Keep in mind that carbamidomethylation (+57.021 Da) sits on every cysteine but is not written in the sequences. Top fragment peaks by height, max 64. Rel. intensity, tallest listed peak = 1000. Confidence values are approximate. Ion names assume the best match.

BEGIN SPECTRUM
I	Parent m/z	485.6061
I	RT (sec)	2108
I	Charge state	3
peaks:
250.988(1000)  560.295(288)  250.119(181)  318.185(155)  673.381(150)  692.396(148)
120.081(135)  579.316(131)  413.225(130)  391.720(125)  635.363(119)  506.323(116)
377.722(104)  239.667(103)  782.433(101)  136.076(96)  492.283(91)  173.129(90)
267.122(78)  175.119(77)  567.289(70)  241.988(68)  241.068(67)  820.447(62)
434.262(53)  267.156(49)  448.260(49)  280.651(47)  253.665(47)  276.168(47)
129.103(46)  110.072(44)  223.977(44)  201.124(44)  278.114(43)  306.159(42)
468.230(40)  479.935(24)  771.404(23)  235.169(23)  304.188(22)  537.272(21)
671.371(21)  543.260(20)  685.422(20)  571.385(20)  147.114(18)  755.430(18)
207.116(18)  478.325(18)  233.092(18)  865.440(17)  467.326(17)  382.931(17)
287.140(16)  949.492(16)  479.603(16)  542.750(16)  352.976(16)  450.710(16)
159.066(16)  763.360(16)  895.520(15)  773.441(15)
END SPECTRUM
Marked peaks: 110.07: imm. H, 120.08: imm. F, 175.12: y1+, 207.12: y3++, 253.67: b4++, 276.17: y2+, 280.65: y4++, 318.19: b5++, 391.72: b6++, 413.23: y3+, 448.26: b7++, 478.33: a4+, 479.60: prec-H2O+++, 479.94: prec-NH3+++, 506.32: b4+, 537.27: internal EFIF, 560.30: y4+, 635.36: b5+, 673.38: y5+, 782.43: b6+, 820.45: y6+, 895.52: b7+, 949.49: y7+
Top hit: LRVHEFIFHTR
Estimated confidence: very strong
Other contenders: -
Modifications: none; Calculated mass: 1453.7943 Da; Mass error: +1.5 ppm; Share of listed intensity explained: 38%; Bond coverage: 7 of 10; From protein: 1-phosphatidylinositol 4,5-bisphosphate phosphodiesterase zeta-1 (PLCZ1, Q86YW0); Protein positions: 390-400; Observed mass: 1453.796 Da; Residues whose order the peaks leave open: L1-H4

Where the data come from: The specimen is from Homo sapiens. Cleavage enzyme: trypsin. Fragmentation was carried out by HCD.